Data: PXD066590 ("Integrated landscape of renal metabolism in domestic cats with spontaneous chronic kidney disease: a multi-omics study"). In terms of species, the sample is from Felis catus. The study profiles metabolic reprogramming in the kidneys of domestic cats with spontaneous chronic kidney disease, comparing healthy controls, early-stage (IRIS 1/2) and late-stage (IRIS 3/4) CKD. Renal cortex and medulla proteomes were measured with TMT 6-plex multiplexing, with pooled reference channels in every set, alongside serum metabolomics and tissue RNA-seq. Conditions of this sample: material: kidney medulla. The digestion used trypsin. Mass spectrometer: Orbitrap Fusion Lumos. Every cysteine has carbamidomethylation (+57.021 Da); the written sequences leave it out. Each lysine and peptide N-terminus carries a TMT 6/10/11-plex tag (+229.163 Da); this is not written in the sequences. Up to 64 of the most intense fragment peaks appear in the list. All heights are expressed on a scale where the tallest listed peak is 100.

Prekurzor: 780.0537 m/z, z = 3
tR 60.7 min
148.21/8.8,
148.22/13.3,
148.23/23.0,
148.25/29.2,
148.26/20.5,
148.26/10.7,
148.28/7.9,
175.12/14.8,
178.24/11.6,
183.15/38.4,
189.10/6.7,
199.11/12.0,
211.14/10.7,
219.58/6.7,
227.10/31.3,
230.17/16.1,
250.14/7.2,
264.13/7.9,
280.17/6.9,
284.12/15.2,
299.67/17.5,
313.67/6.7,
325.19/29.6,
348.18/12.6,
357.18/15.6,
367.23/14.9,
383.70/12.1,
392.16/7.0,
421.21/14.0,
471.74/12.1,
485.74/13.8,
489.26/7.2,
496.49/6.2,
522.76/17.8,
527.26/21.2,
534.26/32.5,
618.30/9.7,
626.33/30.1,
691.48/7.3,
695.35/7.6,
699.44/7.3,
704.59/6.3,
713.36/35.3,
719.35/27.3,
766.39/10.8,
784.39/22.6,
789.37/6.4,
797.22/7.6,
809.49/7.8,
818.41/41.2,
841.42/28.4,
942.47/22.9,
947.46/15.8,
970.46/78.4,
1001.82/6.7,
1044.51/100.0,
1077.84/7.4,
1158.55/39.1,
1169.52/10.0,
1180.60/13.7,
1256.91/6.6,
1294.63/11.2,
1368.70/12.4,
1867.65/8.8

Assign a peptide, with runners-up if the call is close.
  HCVSAGEPINPEVTEQWR | 99%

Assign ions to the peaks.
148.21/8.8 [unknown],
148.22/13.3 [unknown],
148.23/23.0 [unknown],
148.25/29.2 [unknown],
148.26/20.5 [unknown],
148.26/10.7 [unknown],
148.28/7.9 [unknown],
175.12/14.8 [y1+],
178.24/11.6 [unknown],
183.15/38.4 [int PI-CO],
189.10/6.7 [unknown],
199.11/12.0 [int EP-CO],
211.14/10.7 [int PI],
219.58/6.7 [unknown],
227.10/31.3 [int EP],
230.17/16.1 [cleaved tag],
250.14/7.2 [unknown],
264.13/7.9 [b2++],
280.17/6.9 [unknown],
284.12/15.2 [int GEP],
299.67/17.5 [unknown],
313.67/6.7 [b3++],
325.19/29.6 [int PIN],
348.18/12.6 [b4-H2O++],
357.18/15.6 [b4++],
367.23/14.9 [b1+],
383.70/12.1 [b5-H2O++],
392.16/7.0 [unknown],
421.21/14.0 [b6++],
471.74/12.1 [unknown],
485.74/13.8 [b7++],
489.26/7.2 [y3+],
496.49/6.2 [unknown],
522.76/17.8 [y8++],
527.26/21.2 [b2+],
534.26/32.5 [b8++],
618.30/9.7 [y4+],
626.33/30.1 [b3+],
691.48/7.3 [unknown],
695.35/7.6 [b4-H2O+],
699.44/7.3 [unknown],
704.59/6.3 [unknown],
713.36/35.3 [b4+],
719.35/27.3 [y5+],
766.39/10.8 [b5-H2O+],
784.39/22.6 [b5+],
789.37/6.4 [unknown],
797.22/7.6 [unknown],
809.49/7.8 [unknown],
818.41/41.2 [y6+],
841.42/28.4 [b6+],
942.47/22.9 [a7+],
947.46/15.8 [y7+],
970.46/78.4 [b7+],
1001.82/6.7 [unknown],
1044.51/100.0 [y8+],
1077.84/7.4 [unknown],
1158.55/39.1 [y9+],
1169.52/10.0 [unknown],
1180.60/13.7 [b9+],
1256.91/6.6 [unknown],
1294.63/11.2 [unknown],
1368.70/12.4 [y11+],
1867.65/8.8 [unknown]

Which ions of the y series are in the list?
y1, y3, y4, y5, y6, y7, y8, y9 and y11.

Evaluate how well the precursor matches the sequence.
The m/z calculates to 780.0531, so the error is +0.8 ppm.

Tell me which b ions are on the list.
b1, b2, b3, b4, b5, b6, b7, b8 and b9.

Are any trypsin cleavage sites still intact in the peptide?
Zero.